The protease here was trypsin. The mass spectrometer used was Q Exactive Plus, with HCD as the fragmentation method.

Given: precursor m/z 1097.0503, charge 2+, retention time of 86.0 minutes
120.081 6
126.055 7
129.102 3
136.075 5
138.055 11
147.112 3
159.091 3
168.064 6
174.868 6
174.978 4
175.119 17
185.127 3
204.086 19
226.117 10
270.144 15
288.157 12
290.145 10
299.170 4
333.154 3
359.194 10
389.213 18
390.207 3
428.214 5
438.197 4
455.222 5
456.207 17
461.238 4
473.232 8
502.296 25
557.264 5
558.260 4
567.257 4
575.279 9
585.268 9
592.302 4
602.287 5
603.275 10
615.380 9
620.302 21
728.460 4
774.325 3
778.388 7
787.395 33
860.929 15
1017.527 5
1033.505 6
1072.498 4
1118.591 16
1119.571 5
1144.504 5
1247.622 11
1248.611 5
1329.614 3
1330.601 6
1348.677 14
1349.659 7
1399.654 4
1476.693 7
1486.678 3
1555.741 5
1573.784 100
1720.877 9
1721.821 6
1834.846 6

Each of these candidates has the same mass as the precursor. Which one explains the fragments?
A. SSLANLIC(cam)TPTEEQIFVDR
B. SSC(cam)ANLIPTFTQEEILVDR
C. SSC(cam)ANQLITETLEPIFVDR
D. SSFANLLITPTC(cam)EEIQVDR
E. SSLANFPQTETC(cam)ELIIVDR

It's E: SSLANFPQTETC(cam)ELIIVDR. Matches among the b and y ions: 8 for A, 5 for B, 3 for C, 6 for D and 17 for E.

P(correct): 99%
Fragment assignments:
- immonium F, 120.081
- y1, 175.119
- internal LA, 185.127
- internal PQ, 226.117
- b3-H2O, 270.144
- b3, 288.157
- y2, 290.145
- internal LAN, 299.170
- internal ANF, 333.154
- b4, 359.194
- y3, 389.213
- b5-H2O, 455.222
- b5-NH3, 456.207
- b5, 473.232
- y4, 502.296
- a6, 592.302
- b6-H2O, 602.287
- b6-NH3, 603.275
- y5, 615.380
- b6, 620.302
- y6, 728.460
- y13-H2O²⁺, 778.388
- y13²⁺, 787.395
- y14²⁺, 860.929
- y8, 1017.527
- y9, 1118.591
- y10, 1247.622
- y11, 1348.677
- y13, 1573.784